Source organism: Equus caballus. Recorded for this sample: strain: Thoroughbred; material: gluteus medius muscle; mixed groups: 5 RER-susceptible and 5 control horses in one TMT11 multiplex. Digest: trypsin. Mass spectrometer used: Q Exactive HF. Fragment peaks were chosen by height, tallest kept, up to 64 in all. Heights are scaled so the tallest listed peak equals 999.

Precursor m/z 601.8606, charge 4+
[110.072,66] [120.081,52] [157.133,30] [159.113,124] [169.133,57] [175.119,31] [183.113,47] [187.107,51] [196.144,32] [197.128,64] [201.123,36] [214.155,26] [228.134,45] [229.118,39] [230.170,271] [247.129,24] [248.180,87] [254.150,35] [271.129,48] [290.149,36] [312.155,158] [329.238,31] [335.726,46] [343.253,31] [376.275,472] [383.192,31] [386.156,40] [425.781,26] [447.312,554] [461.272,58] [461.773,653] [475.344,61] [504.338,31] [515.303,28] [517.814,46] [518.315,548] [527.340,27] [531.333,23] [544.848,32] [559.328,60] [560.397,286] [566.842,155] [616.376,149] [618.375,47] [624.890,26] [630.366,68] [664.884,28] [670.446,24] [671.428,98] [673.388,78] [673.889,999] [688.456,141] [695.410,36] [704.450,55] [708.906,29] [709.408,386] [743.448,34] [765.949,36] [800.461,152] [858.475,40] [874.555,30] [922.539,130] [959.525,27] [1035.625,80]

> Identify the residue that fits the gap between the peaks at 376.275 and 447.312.
The observed gap, 71.037, agrees with the residue mass of alanine (A), 71.037.

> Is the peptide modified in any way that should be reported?
Affirmative: a TMT 6/10/11-plex tag on the N-terminus, a TMT 6/10/11-plex tag on K1 and a TMT 6/10/11-plex tag on K16.

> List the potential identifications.
[TMT6plex]-K[TMT6plex]GYDLPVDAISVQLAK[TMT6plex] - confident

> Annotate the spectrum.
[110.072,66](?) [120.081,52](?) [157.133,30](?) [159.113,124](internal SV-CO) [169.133,57](internal PV-CO) [175.119,31](?) [183.113,47](internal IS-H2O) [187.107,51](internal SV) [196.144,32](?) [197.128,64](internal PV) [201.123,36](internal IS) [214.155,26](?) [228.134,45](internal VQ) [229.118,39](internal DL) [230.170,271](tag ion) [247.129,24](?) [248.180,87](?) [254.150,35](?) [271.129,48](?) [290.149,36](?) [312.155,158](internal PVD) [329.238,31](?) [335.726,46](?) [343.253,31](?) [376.275,472](y1) [383.192,31](internal PVDA) [386.156,40](?) [425.781,26](?) [447.312,554](y2) [461.272,58](?) [461.773,653](b4++) [475.344,61](?) [504.338,31](?) [515.303,28](?) [517.814,46](?) [518.315,548](b5++) [527.340,27](?) [531.333,23](?) [544.848,32](?) [559.328,60](?) [560.397,286](y3) [566.842,155](b6++) [616.376,149](b7++) [618.375,47](?) [624.890,26](?) [630.366,68](?) [664.884,28](b8-H2O++) [670.446,24](y4-H2O) [671.428,98](y4-NH3) [673.388,78](?) [673.889,999](b8++) [688.456,141](y4) [695.410,36](?) [704.450,55](?) [708.906,29](?) [709.408,386](b9++) [743.448,34](?) [765.949,36](b10++) [800.461,152](b11-H2O++) [858.475,40](?) [874.555,30](y6) [922.539,130](b4) [959.525,27](?) [1035.625,80](b5)

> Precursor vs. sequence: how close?
Compared with the calculated m/z (601.8659), the error amounts to -8.8 ppm.

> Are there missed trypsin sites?
Yes; the enzyme missed 1, after K1.

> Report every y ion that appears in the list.
y1, y2, y3, y4 and y6.

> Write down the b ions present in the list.
b4, b5, b6, b7, b8, b9 and b10.